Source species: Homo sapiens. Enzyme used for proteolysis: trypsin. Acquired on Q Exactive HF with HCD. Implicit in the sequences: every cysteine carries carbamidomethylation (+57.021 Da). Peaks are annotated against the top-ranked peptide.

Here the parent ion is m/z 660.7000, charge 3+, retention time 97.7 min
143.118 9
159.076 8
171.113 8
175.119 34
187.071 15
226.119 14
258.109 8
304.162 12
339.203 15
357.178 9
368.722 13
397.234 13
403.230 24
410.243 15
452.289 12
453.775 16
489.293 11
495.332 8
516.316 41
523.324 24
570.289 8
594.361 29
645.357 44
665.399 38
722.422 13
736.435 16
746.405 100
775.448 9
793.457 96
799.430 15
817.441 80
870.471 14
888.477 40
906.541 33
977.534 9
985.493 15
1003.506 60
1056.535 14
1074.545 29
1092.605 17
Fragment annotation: [(175.119, "y1"), (304.162, "y2"), (403.230, "y3"), (516.316, "y4"), (645.357, "y5"), (746.405, "y6"), (817.441, "y7"), (888.477, "y8"), (1003.506, "y9"), (1074.545, "y10"), (226.119, "b3"), (410.243, "b5"), (523.324, "b6"), (594.361, "b7"), (665.399, "b8"), (736.435, "b9"), (793.457, "b10"), (906.541, "b11"), (1092.605, "b13"), (799.430, "y7-H2O"), (870.471, "y8-H2O"), (985.493, "y9-H2O"), (1056.535, "y10-H2O"), (775.448, "b10-H2O"), (495.332, "a6"), (143.118, "int GL-CO"), (159.076, "int AD-CO"), (171.113, "int GL"), (187.071, "int AD"), (258.109, "int ADA"), (339.203, "int PGAL"), (357.178, "int GLAD"), (452.289, "int PGALL")]
Peptide: APGALLAAAGLADAATEIVER
P(correct): 0.90
Close rivals: PAGALLAAAGLADAATEIVER 0.05
These differ by one swap of neighbours.
PTMs: none; Elemental formula: C86H146N24O29; Monoisotopic mass: 1979.0688 Da; Explained intensity: 92%; Backbone bonds with an ion: 17 of 20; Organism: Homo sapiens; Observed mass: 1979.078 Da; Order not fixed by the main ion series: A1-G3, A4-L5